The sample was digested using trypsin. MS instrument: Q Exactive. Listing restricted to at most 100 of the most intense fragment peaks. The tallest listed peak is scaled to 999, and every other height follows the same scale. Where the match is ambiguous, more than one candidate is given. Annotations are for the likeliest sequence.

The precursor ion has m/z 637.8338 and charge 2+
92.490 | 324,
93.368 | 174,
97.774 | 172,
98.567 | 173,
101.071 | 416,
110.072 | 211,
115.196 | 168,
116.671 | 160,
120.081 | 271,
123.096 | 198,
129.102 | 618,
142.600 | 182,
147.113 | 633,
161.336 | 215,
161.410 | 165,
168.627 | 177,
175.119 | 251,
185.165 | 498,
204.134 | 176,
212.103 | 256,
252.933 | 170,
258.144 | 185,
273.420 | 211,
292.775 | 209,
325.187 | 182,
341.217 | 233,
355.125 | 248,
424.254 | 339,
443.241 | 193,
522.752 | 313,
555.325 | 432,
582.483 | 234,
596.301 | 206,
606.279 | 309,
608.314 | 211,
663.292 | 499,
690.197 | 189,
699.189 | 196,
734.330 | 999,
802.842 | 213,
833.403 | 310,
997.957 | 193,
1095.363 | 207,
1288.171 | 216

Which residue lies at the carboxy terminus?
K = lysine.

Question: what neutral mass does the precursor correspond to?
Mass (neutral) 1273.653 Da, computed as (m/z − 1.00728) × 2.

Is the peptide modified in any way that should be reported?
No, none to report.

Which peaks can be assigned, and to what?
734.330 y8
147.113 y1
129.102 y1-H2O
663.292 y7
185.165 a2
101.071 imm(Q)
424.254 b4-H2O
522.752 y11-H2O^2
833.403 y9
341.217 b3
204.134 y2

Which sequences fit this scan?
- VLQTVAGGETDGK, 99%